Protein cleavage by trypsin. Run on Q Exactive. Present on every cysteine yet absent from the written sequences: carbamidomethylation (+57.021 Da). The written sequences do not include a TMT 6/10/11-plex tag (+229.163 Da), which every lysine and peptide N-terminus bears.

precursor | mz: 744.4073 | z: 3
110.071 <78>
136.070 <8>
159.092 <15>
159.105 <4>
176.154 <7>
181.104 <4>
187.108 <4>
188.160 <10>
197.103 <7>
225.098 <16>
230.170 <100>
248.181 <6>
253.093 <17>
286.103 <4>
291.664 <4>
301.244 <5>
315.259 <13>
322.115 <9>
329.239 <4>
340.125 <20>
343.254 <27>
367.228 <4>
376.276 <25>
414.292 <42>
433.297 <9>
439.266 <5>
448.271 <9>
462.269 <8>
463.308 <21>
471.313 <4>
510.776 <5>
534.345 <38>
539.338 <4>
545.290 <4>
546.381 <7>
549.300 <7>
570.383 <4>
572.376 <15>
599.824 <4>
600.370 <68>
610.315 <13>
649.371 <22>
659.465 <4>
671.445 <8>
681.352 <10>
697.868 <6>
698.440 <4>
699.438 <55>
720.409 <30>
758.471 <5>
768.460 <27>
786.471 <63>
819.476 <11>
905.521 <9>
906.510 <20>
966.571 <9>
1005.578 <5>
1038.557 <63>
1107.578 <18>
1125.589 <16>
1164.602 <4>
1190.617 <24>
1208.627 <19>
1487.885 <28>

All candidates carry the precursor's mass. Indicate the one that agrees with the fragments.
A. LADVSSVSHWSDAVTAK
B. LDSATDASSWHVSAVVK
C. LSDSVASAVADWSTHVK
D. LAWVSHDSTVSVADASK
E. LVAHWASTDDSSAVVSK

D: LAWVSHDSTVSVADASK. The b and y ions that match come to 4 for A, 2 for B, 2 for C, 16 for D and 3 for E.

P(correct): 99%
Labelled peaks:
110.07 → imm. H
159.09 → imm. W
187.11 → VS internal
197.10 → SH-CO internal
225.10 → SH internal
230.17 → cleaved tag
253.09 → HD internal
315.26 → a(1)
322.12 → SHD-H2O internal
340.13 → SHD internal
343.25 → b(1)
376.28 → y(1)
414.29 → b(2)
462.27 → b(6)^2+
463.31 → y(2)
510.78 → b(7)-H2O^2+
534.35 → y(3)
572.38 → a(3)
600.37 → b(3)
649.37 → y(4)
671.45 → a(4)
697.87 → b(11)-H2O^2+
699.44 → b(4)
720.41 → y(5)
758.47 → a(5)
768.46 → b(5)-H2O
786.47 → b(5)
819.48 → y(6)
905.52 → b(6)-H2O
906.51 → y(7)
1005.58 → y(8)
1038.56 → b(7)
1107.58 → b(8)-H2O
1125.59 → b(8)
1208.63 → b(9)-H2O